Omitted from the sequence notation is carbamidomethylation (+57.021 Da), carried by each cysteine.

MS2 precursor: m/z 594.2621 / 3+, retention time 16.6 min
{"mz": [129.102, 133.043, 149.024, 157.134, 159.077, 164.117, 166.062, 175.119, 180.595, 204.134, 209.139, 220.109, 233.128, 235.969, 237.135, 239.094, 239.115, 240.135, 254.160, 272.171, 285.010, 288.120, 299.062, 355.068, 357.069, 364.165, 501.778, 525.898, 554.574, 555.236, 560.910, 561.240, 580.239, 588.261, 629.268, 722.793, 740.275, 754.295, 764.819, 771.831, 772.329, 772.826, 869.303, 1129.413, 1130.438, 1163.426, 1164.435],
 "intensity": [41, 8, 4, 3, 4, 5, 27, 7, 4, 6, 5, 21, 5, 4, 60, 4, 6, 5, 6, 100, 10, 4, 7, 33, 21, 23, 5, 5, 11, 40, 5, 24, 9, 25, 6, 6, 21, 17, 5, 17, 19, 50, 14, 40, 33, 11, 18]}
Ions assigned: nothing assigned
Match: no peptide assigned
Measured neutral mass: 1779.764 Da

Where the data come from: Sample species: Homo sapiens. Conditions of this sample: strain: U2OS; treatment: untreated; time: 0 h; extract: His10-SUMO-2 conjugate purification (denaturing). The proteins were cleaved with trypsin. Fragmentation | HCD.